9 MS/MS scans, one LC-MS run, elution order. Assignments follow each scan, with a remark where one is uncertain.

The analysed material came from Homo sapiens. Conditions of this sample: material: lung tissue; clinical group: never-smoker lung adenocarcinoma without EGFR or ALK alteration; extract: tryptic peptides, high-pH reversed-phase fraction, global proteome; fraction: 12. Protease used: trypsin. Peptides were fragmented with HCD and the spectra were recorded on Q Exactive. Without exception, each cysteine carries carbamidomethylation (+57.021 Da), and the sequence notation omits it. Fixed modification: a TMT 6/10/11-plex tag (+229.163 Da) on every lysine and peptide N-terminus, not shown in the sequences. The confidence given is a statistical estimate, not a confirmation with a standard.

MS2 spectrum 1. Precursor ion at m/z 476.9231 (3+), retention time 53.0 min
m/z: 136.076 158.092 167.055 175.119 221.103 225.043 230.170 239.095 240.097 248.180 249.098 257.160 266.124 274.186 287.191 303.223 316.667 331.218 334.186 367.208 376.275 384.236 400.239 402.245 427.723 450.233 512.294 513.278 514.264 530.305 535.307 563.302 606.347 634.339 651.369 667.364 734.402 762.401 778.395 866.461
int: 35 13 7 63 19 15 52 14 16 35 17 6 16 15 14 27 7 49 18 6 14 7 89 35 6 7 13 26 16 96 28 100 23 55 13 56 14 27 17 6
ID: TS[Dehydrated]YAQHQQVR
Posterior probability: 0.90
Intensity explained: 83% | Species: Homo sapiens | Precursor neutral mass: 1427.747 Da
Matched peaks: 563.30 b3, 530.31 y4, 400.24 b2, 175.12 y1, 667.36 y5, 634.34 b4, 230.17 whole tag, 331.22 b1, 136.08 imm(Y), 402.25 y3, 535.31 a3, 303.22 a1, 762.40 b5, 513.28 y4-17, 606.35 a4, 334.19 y5^2, 778.40 y6-17, 266.12 int. QH, 514.26 b7^2, 274.19 y2, 734.40 a5, 512.29 y4-18, 158.09 y1-17, 450.23 b6^2, 384.24 y3-18, 866.46 y7, 257.16 y2-17

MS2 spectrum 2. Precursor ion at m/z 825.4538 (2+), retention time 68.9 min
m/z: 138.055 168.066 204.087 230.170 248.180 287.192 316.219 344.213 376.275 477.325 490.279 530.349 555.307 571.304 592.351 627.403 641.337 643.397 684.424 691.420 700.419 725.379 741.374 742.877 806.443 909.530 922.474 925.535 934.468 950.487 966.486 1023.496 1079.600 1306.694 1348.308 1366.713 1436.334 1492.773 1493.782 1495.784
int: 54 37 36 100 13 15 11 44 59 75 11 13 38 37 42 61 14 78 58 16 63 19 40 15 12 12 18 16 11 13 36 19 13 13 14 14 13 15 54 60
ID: GGP[Oxidation]GGP[Oxidation]GPQGPPGK
Posterior probability: 0.70
Precursor neutral mass: 1648.893 Da
Matched peaks: 230.17 whole tag, 627.40 y4, 376.28 y1, 684.42 y5, 344.21 b2, 741.37 b7, 571.30 b5, 966.49 b9, 1023.50 b10, 287.19 b1, 1079.60 y9, 1306.69 y12, 530.35 y3, 909.53 y7, 316.22 a2

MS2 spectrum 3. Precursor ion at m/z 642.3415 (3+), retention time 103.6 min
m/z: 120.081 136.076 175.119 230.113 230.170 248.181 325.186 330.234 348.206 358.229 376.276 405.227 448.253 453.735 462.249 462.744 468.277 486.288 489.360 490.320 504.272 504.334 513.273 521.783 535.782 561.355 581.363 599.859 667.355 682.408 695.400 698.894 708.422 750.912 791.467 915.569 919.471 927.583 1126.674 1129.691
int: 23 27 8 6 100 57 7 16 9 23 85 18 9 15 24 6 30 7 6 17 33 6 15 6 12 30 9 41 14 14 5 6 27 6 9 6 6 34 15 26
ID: THLNNNFM[Oxidation]FGQK
Posterior probability: 0.99
Intensity explained: 48% | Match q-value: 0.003 | Species: Homo sapiens | Precursor neutral mass: 1924.003 Da
Matched peaks: 230.17 whole tag, 376.28 y1, 468.28 b2, 561.36 y3, 708.42 y4, 462.25 b6^2, 120.08 imm(F), 405.23 b5^2, 453.74 b6-17^2, 535.78 b7^2, 581.36 b3, 348.21 b4^2, 504.33 y2, 695.40 b4

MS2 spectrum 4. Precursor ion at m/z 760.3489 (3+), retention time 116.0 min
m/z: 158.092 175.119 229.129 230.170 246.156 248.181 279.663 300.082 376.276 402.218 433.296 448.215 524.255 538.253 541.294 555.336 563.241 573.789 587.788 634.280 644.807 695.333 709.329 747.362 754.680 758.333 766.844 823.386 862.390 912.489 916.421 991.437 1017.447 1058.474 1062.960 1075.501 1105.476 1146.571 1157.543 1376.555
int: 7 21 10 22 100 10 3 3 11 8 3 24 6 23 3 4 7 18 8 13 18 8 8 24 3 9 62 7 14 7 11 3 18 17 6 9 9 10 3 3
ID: GDRSED[Dehydrated]FGVNEDLADSDAR
Posterior probability: 0.50
Close rivals: GDRS[Dehydrated]EDFGVNEDLADSDAR - 0.25; GDRSE[Dehydrated]DFGVNEDLADSDAR - 0.15
Species: Homo sapiens | Precursor neutral mass: 2278.025 Da
Matched peaks (best match): 246.16 y2, 766.84 b12^2, 747.36 y7, 448.22 y4, 538.25 b8^2, 230.17 whole tag, 175.12 y1, 1017.45 b17^2, 644.81 b10^2, 1058.47 b8-17, 862.39 y8, 634.28 y6, 916.42 b15^2, 229.13 y2-17, 758.33 b12-17^2, 1105.48 y10, 1075.50 b8, 587.79 b9^2, 402.22 b2, 709.33 b11^2, 158.09 y1-17, 563.24 y5, 823.39 b13^2, 1157.54 b9-17, 991.44 y9, 754.68 parent-17^3, 279.66 b3^2, 541.29 b3-17

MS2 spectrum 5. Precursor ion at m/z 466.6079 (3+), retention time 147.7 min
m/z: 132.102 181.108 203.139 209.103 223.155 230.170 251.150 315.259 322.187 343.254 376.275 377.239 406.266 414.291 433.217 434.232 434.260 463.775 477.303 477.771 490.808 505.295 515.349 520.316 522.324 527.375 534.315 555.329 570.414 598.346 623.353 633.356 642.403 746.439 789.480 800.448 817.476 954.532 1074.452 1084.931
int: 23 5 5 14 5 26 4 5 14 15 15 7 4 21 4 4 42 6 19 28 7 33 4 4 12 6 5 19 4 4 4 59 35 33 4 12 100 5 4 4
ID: FGAQLAHIQAL
Posterior probability: 0.99
Intensity explained: 72% | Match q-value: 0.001 | Species: Homo sapiens | Precursor neutral mass: 1396.802 Da
Matched peaks: 817.48 b6, 633.36 b4, 434.26 b2, 505.30 b3, 746.44 b5, 477.77 b7^2, 230.17 whole tag, 132.10 y1, 477.30 a3, 322.19 int. LAH, 209.10 int. AH, 800.45 b6-17, 377.24 b1, 534.32 b8^2, 181.11 int. AH-28, 223.16 int. HI-28, 203.14 y2, 954.53 b7, 251.15 int. HI, 789.48 a6, 406.27 a2, 598.35 b9^2

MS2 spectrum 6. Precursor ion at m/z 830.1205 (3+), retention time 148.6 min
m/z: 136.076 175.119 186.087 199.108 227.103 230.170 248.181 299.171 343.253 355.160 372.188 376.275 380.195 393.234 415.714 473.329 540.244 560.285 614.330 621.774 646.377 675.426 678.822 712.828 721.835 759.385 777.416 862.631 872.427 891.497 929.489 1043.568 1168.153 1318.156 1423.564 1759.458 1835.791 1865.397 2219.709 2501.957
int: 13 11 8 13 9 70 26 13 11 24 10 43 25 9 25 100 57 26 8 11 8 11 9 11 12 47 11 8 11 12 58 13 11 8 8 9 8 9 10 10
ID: NSEAQAVIQGALNASETTPK at M+1
Posterior probability: 0.90
Intensity explained: 48% | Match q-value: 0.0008 | Species: Homo sapiens | Precursor neutral mass: 2487.340 Da (M+1 peak)
Matched peaks: 473.33 y2, 230.17 whole tag, 929.49 b7, 759.39 b5, 376.28 y1, 560.29 b3, 299.17 int. QAV, 891.50 y6, 675.43 y4

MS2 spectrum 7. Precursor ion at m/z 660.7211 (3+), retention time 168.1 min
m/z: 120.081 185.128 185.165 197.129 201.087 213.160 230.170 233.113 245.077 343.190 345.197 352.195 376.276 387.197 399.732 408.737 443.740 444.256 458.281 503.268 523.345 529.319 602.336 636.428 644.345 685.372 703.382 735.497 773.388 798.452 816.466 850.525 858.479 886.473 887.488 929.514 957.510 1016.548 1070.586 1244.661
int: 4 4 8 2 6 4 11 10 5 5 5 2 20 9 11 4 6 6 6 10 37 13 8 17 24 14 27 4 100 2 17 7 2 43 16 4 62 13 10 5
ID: SGEVTLAEIDVIFK at M+1
Posterior probability: 0.99
Intensity explained: 35% | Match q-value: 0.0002 | Species: Homo sapiens | Precursor neutral mass: 1979.141 Da (M+1 peak)
Matched peaks: 523.35 y2, 703.38 b5, 376.28 y1, 636.43 y3, 816.47 b6, 685.37 b5-18, 1016.55 b8, 230.17 whole tag, 503.27 b3, 602.34 b4, 850.53 y5, 1244.66 b10, 735.50 y4, 120.08 imm(F), 798.45 b6-18

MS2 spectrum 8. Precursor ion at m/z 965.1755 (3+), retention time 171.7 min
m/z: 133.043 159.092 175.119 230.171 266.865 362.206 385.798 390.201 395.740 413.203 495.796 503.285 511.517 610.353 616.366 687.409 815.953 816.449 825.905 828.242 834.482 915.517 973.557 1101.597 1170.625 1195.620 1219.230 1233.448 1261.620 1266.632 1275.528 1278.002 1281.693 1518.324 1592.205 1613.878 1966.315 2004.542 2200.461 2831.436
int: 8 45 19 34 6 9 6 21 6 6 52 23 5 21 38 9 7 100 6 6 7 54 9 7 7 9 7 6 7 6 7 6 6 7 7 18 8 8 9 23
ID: CLIAEVWCPVTDLDSIQFALRR at M+2
Posterior probability: 0.99
Intensity explained: 73% | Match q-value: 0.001 | Species: Homo sapiens | Precursor neutral mass: 2892.505 Da (M+2 peak)
Matched peaks: 816.45 b5, 915.52 b6, 495.80 y8^2, 159.09 imm(W), 616.37 b3, 230.17 whole tag, 503.29 b2, 390.20 b1, 175.12 y1, 1613.88 y14-17, 973.56 y8-17, 362.21 a1, 687.41 b4, 133.04 imm(C(cam)), 1101.60 b7, 1261.62 b8, 815.95 y14^2, 413.20 int. PVTD, 395.74 y6^2

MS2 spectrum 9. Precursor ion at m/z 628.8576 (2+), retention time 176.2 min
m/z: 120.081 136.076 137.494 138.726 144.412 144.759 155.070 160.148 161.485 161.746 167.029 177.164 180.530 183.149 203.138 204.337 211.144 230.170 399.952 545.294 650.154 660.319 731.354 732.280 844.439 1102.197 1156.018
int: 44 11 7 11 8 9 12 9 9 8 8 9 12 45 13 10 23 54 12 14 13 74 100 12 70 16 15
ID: WEDAIPLAL
Posterior probability: 0.99
Intensity explained: 63% | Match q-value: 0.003 | Species: Homo sapiens | Precursor neutral mass: 1255.701 Da
Matched peaks: 731.35 b4, 660.32 b3, 844.44 b5, 230.17 whole tag, 183.15 int. IP-28, 211.14 int. IP, 545.29 b2, 203.14 y2